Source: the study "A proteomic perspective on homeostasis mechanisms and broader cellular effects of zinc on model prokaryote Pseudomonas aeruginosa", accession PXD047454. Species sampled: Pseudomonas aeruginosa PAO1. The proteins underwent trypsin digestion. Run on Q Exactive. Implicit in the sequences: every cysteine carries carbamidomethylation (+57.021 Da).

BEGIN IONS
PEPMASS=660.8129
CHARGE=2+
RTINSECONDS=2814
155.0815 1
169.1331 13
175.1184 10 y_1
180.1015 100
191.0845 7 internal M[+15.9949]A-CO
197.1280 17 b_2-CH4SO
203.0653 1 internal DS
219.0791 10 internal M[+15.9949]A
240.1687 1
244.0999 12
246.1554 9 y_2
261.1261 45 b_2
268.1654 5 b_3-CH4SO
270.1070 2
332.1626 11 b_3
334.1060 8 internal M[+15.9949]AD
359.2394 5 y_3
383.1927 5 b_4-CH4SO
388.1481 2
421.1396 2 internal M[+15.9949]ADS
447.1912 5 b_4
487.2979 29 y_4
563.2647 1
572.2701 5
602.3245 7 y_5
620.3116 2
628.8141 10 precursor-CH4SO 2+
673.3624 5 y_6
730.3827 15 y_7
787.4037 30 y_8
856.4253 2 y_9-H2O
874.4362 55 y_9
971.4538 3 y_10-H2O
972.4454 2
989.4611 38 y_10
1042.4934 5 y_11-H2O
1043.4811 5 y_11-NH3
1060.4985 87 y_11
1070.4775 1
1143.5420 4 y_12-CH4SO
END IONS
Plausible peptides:
#1 LM[+15.9949]ADSGGADQIAR - 0.99
Precursor error: -2.1 ppm | Share of listed intensity explained: 75% | Bonds covered: 11 of 12 | Observed mass: 1319.611 Da | Order not shown by the fragments: L1-M2